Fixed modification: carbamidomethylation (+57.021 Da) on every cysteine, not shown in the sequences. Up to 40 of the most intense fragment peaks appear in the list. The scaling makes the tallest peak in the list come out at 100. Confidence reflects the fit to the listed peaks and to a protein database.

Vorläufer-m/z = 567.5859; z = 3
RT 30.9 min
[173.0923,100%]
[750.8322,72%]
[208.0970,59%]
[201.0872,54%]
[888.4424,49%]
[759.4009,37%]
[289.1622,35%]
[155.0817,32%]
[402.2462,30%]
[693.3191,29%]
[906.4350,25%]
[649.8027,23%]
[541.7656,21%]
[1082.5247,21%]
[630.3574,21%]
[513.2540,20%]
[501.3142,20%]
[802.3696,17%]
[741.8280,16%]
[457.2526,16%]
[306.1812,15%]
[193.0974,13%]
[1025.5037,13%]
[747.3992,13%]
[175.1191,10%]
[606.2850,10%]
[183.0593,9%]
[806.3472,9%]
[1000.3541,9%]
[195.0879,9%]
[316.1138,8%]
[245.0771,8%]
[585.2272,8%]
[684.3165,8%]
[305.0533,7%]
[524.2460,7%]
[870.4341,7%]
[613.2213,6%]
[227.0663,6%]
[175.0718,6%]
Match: AEDSSEGHEEEVLGGR
Reliability: 0.99
Mods: none
Calculated mass: 1699.7285 Da
Share of listed intensity explained: 73%
Cleavages seen: 13 of 15
Order not fixed by the main ion series: A1-E2
What each peak is: 173.0923 [a(2)] | 750.8322 [y(14)++] | 201.0872 [b(2)] | 888.4424 [y(8)] | 759.4009 [y(7)] | 289.1622 [y(3)] | 402.2462 [y(4)] | 693.3191 [y(13)++] | 649.8027 [y(12)++] | 541.7656 [y(10)++] | 1082.5247 [y(10)] | 630.3574 [y(6)] | 513.2540 [y(9)++] | 501.3142 [y(5)] | 741.8280 [y(14)-H2O++] | 1025.5037 [y(9)] | 175.1191 [y(1)] | 606.2850 [y(11)++] | 806.3472 [y(15)-H2O++] | 195.0879 [int(GH)] | 316.1138 [b(3)] | 245.0771 [int(ED)] | 684.3165 [y(13)-H2O++] | 870.4341 [y(8)-H2O] | 227.0663 [int(ED-H2O)] | 175.0718 [int(SS)]

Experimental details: Sample organism: Mus musculus. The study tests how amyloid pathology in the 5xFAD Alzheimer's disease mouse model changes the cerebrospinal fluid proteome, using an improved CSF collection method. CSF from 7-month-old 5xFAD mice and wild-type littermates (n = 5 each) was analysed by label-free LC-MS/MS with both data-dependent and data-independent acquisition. The sample: material: cerebrospinal fluid. Proteins were cut into peptides with trypsin. Recorded with HCD fragmentation (instrument: Q Exactive HF).